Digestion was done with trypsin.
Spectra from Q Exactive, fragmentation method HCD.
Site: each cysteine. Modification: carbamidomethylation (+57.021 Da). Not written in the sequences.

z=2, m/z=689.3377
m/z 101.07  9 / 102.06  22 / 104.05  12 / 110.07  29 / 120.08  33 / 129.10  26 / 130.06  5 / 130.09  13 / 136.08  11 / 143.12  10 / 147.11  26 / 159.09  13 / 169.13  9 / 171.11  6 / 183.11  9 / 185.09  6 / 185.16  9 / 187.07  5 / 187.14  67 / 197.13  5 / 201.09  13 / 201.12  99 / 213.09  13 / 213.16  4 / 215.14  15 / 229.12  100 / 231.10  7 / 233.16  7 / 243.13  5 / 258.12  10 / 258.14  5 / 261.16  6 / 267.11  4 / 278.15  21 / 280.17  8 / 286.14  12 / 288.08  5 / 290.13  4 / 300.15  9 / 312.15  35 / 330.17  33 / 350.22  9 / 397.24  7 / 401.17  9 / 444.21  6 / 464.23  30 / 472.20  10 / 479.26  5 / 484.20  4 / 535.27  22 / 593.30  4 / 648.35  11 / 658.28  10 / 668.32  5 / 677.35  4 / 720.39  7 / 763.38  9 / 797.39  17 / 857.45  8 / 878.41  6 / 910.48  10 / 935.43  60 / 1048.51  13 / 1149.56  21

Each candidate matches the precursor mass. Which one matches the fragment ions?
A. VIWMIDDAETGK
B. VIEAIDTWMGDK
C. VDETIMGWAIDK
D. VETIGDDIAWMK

The answer is D.

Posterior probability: 99%
Ion assignments: 229.12 b2; 201.12 a2; 187.14 internal-TI-CO; 935.43 y8; 312.15 b3-H2O; 330.17 b3; 464.23 y3; 147.11 y1; 129.10 y1-H2O; 535.27 y4; 102.06 immonium E; 1149.56 y10; 278.15 y2; 215.14 internal-TI; 1048.51 y9; 130.09 y1-NH3; 213.09 internal-ET-H2O; 159.09 immonium W; 286.14 internal-IGD; 104.05 immonium M; 648.35 y5; 143.12 internal-IG-CO; 258.12 internal-AW; 763.38 y6; 300.15 internal-DIA; 401.17 internal-IGDD; 231.10 internal-ET; 878.41 y7; 171.11 internal-IG; 197.13 internal-TI-H2O; 288.08 internal-GDD